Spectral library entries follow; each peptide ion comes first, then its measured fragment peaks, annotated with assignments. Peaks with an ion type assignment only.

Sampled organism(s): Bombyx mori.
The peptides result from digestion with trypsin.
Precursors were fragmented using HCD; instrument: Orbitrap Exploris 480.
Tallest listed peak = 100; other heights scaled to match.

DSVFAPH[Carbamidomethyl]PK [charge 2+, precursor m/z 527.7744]
110.072/12 immonium H
120.082/25 immonium F
129.103/25 y1-H2O
130.087/8 y1-NH3
147.114/12 y1
159.114/10 int(SV-CO)
175.073/25 a2
185.057/9 b2-H2O
187.109/4 int(SV)
191.119/5 int(FA-CO)
203.068/30 b2
219.115/4 int(FA)
219.151/9 int(VF-CO)
244.167/7 y2
247.146/5 int(VF)
264.147/3 int(PH[Carbamidomethyl]-CO)
284.126/40 b3-H2O
292.142/31 int(PH[Carbamidomethyl])
302.137/10 b3
438.250/10 y3
510.250/14 int(FAPH[Carbamidomethyl])
517.293/3 y4-H2O
518.281/5 y4-NH3
535.303/92 y4
606.340/58 y5
753.410/100 y6
852.479/15 y7
How sure: 90%